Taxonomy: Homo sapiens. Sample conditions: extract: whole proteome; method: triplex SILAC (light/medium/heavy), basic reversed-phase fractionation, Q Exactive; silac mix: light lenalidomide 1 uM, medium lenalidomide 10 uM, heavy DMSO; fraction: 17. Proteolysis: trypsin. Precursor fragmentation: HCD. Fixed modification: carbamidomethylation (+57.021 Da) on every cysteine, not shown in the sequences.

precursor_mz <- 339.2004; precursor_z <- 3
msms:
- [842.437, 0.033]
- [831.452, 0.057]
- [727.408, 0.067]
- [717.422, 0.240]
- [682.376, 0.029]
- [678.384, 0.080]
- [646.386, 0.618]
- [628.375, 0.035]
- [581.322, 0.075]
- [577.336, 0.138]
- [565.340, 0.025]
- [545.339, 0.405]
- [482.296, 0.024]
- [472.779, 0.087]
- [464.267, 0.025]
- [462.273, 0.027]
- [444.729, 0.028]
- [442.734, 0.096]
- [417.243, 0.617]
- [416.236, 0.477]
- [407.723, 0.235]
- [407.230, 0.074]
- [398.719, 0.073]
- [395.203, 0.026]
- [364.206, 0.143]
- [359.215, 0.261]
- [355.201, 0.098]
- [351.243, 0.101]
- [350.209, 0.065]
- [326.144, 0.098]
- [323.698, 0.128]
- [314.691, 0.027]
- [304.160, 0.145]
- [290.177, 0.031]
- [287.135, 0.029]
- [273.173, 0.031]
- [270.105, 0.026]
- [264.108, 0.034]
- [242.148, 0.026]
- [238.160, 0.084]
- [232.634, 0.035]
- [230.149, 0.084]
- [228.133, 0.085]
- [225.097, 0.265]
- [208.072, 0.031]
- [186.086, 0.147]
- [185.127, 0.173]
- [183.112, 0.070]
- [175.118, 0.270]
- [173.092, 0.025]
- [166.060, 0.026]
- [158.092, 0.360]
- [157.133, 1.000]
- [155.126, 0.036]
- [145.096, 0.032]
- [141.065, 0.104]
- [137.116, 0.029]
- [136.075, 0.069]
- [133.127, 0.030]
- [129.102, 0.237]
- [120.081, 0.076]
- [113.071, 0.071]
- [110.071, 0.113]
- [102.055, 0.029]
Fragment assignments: {"y1": 175.12, "y2": 304.16, "y3": 417.24, "y4": 545.34, "y4^2": 273.17, "y5": 646.39, "y5^2": 323.70, "y6": 717.42, "y6^2": 359.22, "y7^2": 416.24, "y8^2": 472.78, "b2": 185.13, "y1-NH3": 158.09, "y2-NH3": 287.14, "y5-H2O": 628.38, "y5-H2O^2": 314.69, "y6-H2O^2": 350.21, "y7-H2O^2": 407.23, "y7-NH3^2": 407.72, "y8-NH3^2": 464.27, "a2": 157.13, "internal AT-CO": 145.10, "internal AT": 173.09, "internal NA": 186.09, "internal LN": 228.13, "internal TK": 230.15, "imm. E": 102.06}
Best match: ALNATKLER - firm, 99%
Modified residues: none; Chemical formula: C43H78N14O14; Calculated monoisotopic mass: 1014.5822 Da; Mass error: -2.8 ppm; Intensity explained: 69%; Bonds covered: 8 of 8; Order taken from the database: none